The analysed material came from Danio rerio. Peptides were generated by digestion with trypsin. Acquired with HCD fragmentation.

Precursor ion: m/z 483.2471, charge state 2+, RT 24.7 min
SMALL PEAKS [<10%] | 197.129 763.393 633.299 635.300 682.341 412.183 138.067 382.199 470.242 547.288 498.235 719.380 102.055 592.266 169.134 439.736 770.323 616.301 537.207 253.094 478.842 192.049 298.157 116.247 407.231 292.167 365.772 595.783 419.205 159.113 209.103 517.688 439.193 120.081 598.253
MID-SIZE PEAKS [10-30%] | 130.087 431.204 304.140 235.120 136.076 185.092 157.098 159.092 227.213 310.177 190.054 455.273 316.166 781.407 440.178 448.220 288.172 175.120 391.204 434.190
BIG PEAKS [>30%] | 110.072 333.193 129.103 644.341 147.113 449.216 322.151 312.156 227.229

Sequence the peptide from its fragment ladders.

The 2+ precursor ion, m/z 483.2471, has neutral mass 964.480 Da.

y series, read from the C-terminus, beginning at water plus a proton (19.018):
y1 147.113: +128.095 = K
y2 333.193: +186.080 = W
y3 448.220: +115.027 = D
y4 547.288: +99.068 = V
y5 644.341: +97.053 = P
y6 781.407: +137.066 = H
From the final y ion to the full peptide (MH+): 184.08 = a gap that may be P + S (this step gives no order)

b series | from N-terminus | start H+ (1.007):
b2 185.092: +184.085 = a gap that may be P + S (this step gives no order)
b3 322.151: +137.059 = H
b4 419.205: +97.054 = P
b6 633.299: +214.094 = a gap that may be D + V (this step gives no order)
From the last b ion up to MH+ less water: 314.18 = a gap that may be K + W (this step gives no order)

From these steps alone: {184.085}HPVDWK.

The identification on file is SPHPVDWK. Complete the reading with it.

184.085 = SP (calculated 184.085)
Calculated mass 964.477 Da; observed 964.480 Da.

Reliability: 99%
Ions assigned:
| m/z | ion |
|---|---|
| 147.113 | y1 |
| 333.193 | y2 |
| 448.220 | y3 |
| 547.288 | y4 |
| 644.341 | y5 |
| 781.407 | y6 |
| 391.204 | y6^2+ |
| 185.092 | b2 |
| 322.151 | b3 |
| 419.205 | b4 |
| 633.299 | b6 |
| 129.103 | y1-H2O |
| 130.087 | y1-NH3 |
| 316.166 | y2-NH3 |
| 763.393 | y6-H2O |
| 382.199 | y6-H2O^2+ |
| 304.140 | b3-H2O |
| 157.098 | a2 |
| 169.134 | PV-CO internal |
| 197.129 | PV internal |
| 235.120 | PH internal |
| 312.156 | PVD internal |
| 449.216 | HPVD internal |
| 498.235 | PVDW internal |
| 110.072 | imm H |
| 159.092 | imm W |